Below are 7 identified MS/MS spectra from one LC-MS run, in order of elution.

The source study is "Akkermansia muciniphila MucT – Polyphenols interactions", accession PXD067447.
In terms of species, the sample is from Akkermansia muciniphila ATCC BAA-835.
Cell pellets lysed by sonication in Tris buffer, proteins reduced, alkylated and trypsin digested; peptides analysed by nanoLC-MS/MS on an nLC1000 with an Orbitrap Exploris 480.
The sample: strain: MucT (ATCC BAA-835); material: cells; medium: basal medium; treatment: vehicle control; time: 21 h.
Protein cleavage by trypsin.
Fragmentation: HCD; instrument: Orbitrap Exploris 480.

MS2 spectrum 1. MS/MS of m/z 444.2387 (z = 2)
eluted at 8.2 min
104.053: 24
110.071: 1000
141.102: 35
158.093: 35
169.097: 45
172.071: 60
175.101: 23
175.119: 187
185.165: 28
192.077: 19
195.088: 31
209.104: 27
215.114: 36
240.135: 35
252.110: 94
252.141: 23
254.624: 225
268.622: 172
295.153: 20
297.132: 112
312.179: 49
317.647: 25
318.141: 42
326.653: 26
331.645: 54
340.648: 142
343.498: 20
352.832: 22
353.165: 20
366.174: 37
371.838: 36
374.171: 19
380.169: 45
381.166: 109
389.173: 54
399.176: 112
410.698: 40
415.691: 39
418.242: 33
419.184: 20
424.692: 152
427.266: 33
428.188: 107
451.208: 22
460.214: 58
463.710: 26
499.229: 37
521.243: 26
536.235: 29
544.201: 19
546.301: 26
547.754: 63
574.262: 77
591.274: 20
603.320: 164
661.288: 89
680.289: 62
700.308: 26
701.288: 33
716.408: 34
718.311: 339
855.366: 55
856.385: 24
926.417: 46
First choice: GNIGQATAR
Reliability: 90%
Calculated mass: 886.4621 Da; Bond coverage: 5 of 8
Peak assignments:
175.119  y1
418.242  y4
546.301  y5
603.320  y6
716.408  y7
172.071  b2
158.093  y1-NH3
Apparently also in the isolation window: HNFHGSPAAHGSMMHR (4+, m/z 444.20): b2 252.110, y2 312.179, b3 399.176, b4 536.235, y4 574.262, y5 661.288, b6 680.289, y6 718.311, y7 855.366

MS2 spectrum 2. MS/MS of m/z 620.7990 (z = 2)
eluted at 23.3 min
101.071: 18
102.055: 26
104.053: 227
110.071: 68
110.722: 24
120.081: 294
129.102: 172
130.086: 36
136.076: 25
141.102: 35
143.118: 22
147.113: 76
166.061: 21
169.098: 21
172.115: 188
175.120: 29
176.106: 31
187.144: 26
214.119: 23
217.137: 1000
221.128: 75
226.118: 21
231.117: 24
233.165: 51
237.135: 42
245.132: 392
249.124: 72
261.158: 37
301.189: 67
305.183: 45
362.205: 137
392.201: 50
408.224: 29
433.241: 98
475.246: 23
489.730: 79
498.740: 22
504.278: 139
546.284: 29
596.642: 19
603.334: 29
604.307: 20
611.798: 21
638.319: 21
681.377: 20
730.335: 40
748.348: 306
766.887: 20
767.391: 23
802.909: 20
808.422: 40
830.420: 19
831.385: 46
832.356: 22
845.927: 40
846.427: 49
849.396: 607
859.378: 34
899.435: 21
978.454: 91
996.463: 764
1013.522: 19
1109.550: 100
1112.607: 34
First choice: MLFTEDAAGSAK
Reliability: 99%
Calculated mass: 1239.5805 Da; Bond coverage: 9 of 11
Peak assignments:
147.113  y1
305.183  y3
362.205  y4
433.241  y5
504.278  y6
748.348  y8
849.396  y9
996.463  y10
498.740  y10++
1109.550  y11
245.132  b2
392.201  b3
129.102  y1-H2O
130.086  y1-NH3
730.335  y8-H2O
831.385  y9-H2O
978.454  y10-H2O
489.730  y10-H2O++
217.137  a2
611.798  parent-H2O++
221.128  internal FT-CO
233.165  internal LF-CO
249.124  internal FT
261.158  internal LF
102.055  imm(E)
104.053  imm(M)
120.081  imm(F)

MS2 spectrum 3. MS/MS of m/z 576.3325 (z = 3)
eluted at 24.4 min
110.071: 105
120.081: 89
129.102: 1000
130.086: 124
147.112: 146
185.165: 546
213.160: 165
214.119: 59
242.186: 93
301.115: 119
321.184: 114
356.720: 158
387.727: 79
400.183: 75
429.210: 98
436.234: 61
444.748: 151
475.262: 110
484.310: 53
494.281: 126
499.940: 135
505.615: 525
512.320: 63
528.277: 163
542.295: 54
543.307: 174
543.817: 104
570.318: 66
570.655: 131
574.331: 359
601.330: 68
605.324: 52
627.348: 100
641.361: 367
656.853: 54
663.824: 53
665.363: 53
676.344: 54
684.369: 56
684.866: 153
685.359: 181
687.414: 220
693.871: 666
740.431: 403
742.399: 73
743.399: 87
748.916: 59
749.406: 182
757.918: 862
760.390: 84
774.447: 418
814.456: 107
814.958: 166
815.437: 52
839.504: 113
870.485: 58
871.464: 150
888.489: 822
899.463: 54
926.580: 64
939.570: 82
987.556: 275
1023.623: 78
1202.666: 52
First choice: VLKGQDVVNSIVRGDK
Reliability: 99%
Calculated mass: 1725.9737 Da; Bond coverage: 13 of 15
Peak assignments:
147.112  y1
475.262  y4
574.331  y5
687.414  y6
774.447  y7
387.727  y7++
888.489  y8
444.748  y8++
987.556  y9
494.281  y9++
543.817  y10++
601.330  y11++
665.363  y12++
693.871  y13++
757.918  y14++
505.615  y14+++
814.456  y15++
543.307  y15+++
213.160  b2
641.361  b6
321.184  b6++
740.431  b7
839.504  b8
129.102  y1-H2O
130.086  y1-NH3
870.485  y8-H2O
871.464  y8-NH3
436.234  y8-NH3++
656.853  y12-NH3++
684.866  y13-H2O++
685.359  y13-NH3++
748.916  y14-H2O++
749.406  y14-NH3++
185.165  a2
570.655  parent-NH3+++
214.119  internal VN
242.186  internal LK
301.115  internal GQD
400.183  internal GQDV
429.210  internal KGQD
814.958  y15++ isotope

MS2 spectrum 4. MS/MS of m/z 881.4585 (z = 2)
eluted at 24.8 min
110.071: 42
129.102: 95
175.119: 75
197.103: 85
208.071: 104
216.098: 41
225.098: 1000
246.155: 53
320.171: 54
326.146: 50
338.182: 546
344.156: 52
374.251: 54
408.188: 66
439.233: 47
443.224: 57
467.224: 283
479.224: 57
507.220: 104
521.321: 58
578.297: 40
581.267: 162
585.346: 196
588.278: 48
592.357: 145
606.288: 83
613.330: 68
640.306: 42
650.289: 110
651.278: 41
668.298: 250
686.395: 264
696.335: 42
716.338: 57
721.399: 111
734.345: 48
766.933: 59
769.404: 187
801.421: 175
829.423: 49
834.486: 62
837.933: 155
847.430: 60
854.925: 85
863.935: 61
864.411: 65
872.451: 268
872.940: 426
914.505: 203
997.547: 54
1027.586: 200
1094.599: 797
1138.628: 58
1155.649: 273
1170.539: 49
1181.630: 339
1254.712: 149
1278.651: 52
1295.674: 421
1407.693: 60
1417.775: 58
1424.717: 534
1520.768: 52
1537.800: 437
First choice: SHLENSPYLEAFKAR
Reliability: 90%
Calculated mass: 1760.8846 Da; Bond coverage: 14 of 14
Peak assignments:
175.119  y1
246.155  y2
374.251  y3
521.321  y4
592.357  y5
721.399  y6
834.486  y7
997.547  y8
1094.599  y9
1181.630  y10
1295.674  y11
1424.717  y12
1537.800  y13
769.404  y13++
837.933  y14++
225.098  b2
338.182  b3
467.224  b4
581.267  b5
668.298  b6
1170.539  b10
1278.651  y11-NH3
1407.693  y12-NH3
1520.768  y13-NH3
829.423  y14-NH3++
320.171  b3-H2O
650.289  b6-H2O
651.278  b6-NH3
197.103  a2
640.306  a6
872.451  parent-H2O++
872.940  parent-NH3++
110.071  imm(H)
Apparently also in the isolation window: AGSQYVQLLDTPANRK (2+, m/z 880.97): b3 216.098, b4 344.156, b5 507.220, y5 585.346, b6 606.288, y6 686.395, b7 734.345, y7 801.421, b8 847.430, y8 914.505, y9 1027.586, y10 1155.649, y11 1254.712, y12 1417.775

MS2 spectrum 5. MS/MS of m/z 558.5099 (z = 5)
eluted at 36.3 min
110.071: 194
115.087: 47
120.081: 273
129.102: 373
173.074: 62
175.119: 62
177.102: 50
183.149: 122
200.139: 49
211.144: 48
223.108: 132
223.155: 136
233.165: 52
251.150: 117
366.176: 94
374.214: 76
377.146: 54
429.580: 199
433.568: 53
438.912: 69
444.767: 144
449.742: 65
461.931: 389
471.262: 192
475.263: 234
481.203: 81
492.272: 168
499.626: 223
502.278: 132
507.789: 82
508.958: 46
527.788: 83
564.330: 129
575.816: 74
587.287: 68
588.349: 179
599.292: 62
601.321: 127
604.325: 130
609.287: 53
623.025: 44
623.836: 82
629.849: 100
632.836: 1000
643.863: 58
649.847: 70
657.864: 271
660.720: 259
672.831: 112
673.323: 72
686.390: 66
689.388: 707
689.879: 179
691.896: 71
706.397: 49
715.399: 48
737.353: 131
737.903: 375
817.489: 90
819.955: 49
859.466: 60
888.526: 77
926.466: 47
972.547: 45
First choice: HIDDKGFIKFLPLGGFDAKTLTAQR
Reliability: 99%
Calculated mass: 2787.5072 Da; Bond coverage: 19 of 24
Peak assignments:
175.119  y1
374.214  y3
475.263  y4
588.349  y5
689.388  y6
817.489  y7
888.526  y8
444.767  y8++
502.278  y9++
575.816  y10++
604.325  y11++
632.836  y12++
737.903  y14++
492.272  y14+++
251.150  b2
366.176  b3
481.203  b4
926.466  b8
527.788  b9++
601.321  b10++
657.864  b11++
438.912  b11+++
706.397  b12++
471.262  b12+++
508.958  b13+++
819.955  b15++
623.836  y12-H2O++
859.466  y16-NH3++
223.155  a2
183.149  internal LP-CO
200.139  internal AK
211.144  internal LP
377.146  internal GGFD
110.071  imm(H)
120.081  imm(F)

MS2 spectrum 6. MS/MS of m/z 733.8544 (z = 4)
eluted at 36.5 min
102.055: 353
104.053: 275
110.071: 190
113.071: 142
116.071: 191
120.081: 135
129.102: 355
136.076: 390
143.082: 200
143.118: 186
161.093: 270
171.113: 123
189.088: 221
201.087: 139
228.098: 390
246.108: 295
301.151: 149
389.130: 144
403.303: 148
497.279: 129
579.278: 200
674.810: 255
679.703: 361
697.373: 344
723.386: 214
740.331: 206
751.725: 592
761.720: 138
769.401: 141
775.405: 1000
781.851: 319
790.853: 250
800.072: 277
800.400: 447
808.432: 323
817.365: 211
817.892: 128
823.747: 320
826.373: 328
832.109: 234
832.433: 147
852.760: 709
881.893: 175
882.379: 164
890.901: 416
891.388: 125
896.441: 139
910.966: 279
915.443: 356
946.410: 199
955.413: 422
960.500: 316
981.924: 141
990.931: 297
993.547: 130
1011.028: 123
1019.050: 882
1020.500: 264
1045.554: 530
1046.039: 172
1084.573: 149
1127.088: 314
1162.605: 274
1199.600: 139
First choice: STGMSADDMPSEFRKALDAYNKTLQR
Reliability: 90%
Calculated mass: 2931.3855 Da; Bond coverage: 9 of 25
Peak assignments:
993.547  y8
497.279  y8++
1019.050  y17++
679.703  y17+++
1084.573  y18++
723.386  y18+++
761.720  y19+++
1199.600  y20++
800.072  y20+++
823.747  y21+++
852.760  y22+++
896.441  y23+++
915.443  y24+++
189.088  b2
246.108  b3
228.098  b3-H2O
161.093  a2
389.130  internal SADD
102.055  imm(E)
104.053  imm(M)
120.081  imm(F)
136.076  imm(Y)
800.400  y20+++ isotope

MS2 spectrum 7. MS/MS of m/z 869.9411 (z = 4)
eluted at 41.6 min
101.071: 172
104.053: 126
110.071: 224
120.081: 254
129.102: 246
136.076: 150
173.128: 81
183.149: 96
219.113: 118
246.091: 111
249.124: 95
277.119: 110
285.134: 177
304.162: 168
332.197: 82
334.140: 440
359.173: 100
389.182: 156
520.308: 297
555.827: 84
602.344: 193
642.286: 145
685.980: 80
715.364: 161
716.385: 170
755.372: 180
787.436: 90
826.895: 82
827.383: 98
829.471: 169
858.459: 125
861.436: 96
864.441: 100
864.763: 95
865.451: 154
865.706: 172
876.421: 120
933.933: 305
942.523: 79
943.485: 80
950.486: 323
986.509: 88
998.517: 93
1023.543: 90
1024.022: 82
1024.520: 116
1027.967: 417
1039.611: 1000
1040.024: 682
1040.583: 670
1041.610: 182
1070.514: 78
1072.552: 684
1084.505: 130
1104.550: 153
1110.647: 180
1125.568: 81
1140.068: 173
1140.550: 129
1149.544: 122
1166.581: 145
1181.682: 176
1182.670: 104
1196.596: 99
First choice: HFLEDIKDGVYDGYVDMGIQAAPILNPAMRK
Reliability: 90%
Calculated mass: 3475.7268 Da; Bond coverage: 13 of 30
Peak assignments:
602.344  y5
716.385  y6
829.471  y7
1039.611  y9
520.308  y9++
1110.647  y10
555.827  y10++
1181.682  y11
285.134  b2
642.286  b5
755.372  b6
876.421  b15++
933.933  b16++
1027.967  b18++
1084.505  b19++
129.102  y1-H2O
101.071  imm(Q)
104.053  imm(M)
110.071  imm(H)
120.081  imm(F)
136.076  imm(Y)